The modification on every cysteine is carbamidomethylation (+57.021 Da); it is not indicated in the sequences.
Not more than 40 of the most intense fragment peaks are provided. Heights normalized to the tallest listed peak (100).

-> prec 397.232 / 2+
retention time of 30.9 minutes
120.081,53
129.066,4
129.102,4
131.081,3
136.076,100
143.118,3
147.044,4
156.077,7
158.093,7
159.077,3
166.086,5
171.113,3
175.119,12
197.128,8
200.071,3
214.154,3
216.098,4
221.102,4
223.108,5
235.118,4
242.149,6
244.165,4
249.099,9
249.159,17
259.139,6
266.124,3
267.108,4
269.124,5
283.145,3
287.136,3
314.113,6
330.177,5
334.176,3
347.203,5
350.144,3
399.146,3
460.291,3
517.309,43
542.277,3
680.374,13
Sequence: LYGIATR [0.98]
Mods: none | Molecular formula: C36H60N10O10 | Explained intensity: 57% | Bond coverage: 5 of 6 | Protein: Exo-beta-1,3-glucanase (PROFUN_10385, A0A2P6NED3) | Organism: Planoprotostelium fungivorum | Stretches of unproven order: A5-T6
Peak assignments:
- y1, 175.119
- y3, 347.203
- y4, 460.291
- y5, 517.309
- y6, 680.374
- b3, 334.176
- y1-NH3, 158.093
- y3-NH3, 330.177
- a2, 249.159
- GI-CO internal, 143.118
- GI internal, 171.113
- GIA internal, 242.149
- immonium Y, 136.076

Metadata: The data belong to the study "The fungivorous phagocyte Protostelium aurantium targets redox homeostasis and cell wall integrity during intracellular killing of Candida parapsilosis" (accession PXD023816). The study's record names Lodderomyces parapsilosis and Planoprotostelium fungivorum. Amoebae sonicated; granule-enriched pellet extracted with 2% acetic acid, concentrated (10 kDa filter), reduced, alkylated, precipitated, trypsin/LysC digested; nano-LC (Acclaim PepMap C18, 50 cm) on Q Exactive HF, positive mode, data-dependent Top15 HCD. The sample: material: amoeba trophozoite cytoplasmic granules; medium: 2 mM phosphate buffer with Candida parapsilosis as food; extract: 2% acetic acid extract of membrane pellet, 10 kDa concentrated. Peptides were produced with trypsin as the protease. Acquisition instrument: Q Exactive HF.